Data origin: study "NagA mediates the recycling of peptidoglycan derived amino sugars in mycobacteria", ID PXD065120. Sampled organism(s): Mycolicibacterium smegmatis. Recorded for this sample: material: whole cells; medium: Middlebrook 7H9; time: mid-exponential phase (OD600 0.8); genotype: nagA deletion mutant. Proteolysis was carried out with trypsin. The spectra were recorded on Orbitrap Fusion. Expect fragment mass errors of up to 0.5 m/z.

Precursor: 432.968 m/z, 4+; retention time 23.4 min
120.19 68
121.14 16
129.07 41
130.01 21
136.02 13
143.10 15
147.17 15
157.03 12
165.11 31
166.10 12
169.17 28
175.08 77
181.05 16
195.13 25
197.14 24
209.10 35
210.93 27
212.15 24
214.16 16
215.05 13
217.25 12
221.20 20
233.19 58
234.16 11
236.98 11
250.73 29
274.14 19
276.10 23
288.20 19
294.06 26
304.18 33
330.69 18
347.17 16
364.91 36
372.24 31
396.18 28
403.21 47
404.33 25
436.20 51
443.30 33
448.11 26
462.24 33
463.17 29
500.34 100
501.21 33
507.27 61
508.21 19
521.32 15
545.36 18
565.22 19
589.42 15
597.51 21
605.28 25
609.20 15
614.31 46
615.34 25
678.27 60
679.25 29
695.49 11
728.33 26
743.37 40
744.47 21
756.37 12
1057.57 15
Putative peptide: LFQM(ox)HANKENPVER (99%)
PTMs: oxidation on M4
Molecular formula: C74H117N23O23S
Backbone bonds with an ion: 8 of 13
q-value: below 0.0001
Protein match: Elongation factor G (fusA, A4ZHU4)
Residues: 360-373
Species: Mycolicibacterium smegmatis
Peak identities:
175.08 → y1+
304.18 → y2+
403.21 → y3+
500.34 → y4+
250.73 → y4++
614.31 → y5+
743.37 → y6+
436.20 → y7++
597.51 → y10++
233.19 → a2+
120.19 → imm(F)
501.21 → y4+ iso1
744.47 → y6+ iso1